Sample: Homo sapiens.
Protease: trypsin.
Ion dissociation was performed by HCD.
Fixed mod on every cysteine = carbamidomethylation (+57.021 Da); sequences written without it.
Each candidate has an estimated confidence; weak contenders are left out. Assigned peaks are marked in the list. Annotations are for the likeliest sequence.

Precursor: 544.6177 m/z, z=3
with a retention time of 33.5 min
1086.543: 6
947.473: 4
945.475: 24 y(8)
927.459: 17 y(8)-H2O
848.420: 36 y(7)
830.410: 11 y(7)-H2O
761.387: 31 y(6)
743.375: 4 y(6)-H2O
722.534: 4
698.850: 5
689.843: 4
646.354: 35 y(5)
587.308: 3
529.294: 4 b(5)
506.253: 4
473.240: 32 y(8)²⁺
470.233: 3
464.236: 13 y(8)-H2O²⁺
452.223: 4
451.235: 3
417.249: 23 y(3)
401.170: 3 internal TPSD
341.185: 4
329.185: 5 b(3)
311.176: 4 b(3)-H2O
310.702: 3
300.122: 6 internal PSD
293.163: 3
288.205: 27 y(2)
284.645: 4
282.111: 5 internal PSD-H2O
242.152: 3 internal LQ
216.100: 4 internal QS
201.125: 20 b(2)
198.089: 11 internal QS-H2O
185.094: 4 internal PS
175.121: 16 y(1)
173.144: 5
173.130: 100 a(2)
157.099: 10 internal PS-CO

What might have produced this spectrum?
SLQSLGTPSDTQELR [very high]

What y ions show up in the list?
y1, y2, y3, y5, y6, y7 and y8.

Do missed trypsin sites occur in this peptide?
There are none.